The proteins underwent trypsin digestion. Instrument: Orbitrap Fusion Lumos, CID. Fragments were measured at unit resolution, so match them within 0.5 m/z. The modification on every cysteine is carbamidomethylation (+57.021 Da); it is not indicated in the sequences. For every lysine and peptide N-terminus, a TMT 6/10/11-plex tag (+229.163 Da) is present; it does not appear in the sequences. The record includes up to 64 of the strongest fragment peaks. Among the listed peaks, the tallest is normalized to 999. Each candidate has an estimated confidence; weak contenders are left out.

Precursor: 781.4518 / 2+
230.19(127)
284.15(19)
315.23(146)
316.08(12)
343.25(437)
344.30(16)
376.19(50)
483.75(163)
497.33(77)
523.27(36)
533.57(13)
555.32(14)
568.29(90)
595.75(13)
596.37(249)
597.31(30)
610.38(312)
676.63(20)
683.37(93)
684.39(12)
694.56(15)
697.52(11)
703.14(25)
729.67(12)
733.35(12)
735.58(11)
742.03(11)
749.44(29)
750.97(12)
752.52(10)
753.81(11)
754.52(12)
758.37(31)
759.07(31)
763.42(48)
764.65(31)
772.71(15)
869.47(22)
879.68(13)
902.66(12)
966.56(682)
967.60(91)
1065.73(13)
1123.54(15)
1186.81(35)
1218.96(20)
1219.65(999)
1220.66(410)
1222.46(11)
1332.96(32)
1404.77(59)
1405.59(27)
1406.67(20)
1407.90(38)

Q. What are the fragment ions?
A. 376.19 (y1), 523.27 (y2), 683.37 (y3), 869.47 (y4), 966.56 (y5), 483.75 (y5²⁺), 1219.65 (y8), 610.38 (y8²⁺), 343.25 (b1), 497.33 (b3), 596.37 (b4), 1186.81 (b8), 315.23 (a1), 597.31 (b4 M+1), 684.39 (y3 M+1), 967.60 (y5 M+1), 1220.66 (y8 M+1)

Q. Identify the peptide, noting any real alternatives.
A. {"IPGVPWCFK": "99%"}

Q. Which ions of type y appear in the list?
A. y1, y2, y3, y4, y5 and y8.

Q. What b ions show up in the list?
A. b1, b3, b4 and b8.

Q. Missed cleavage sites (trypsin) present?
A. It has none.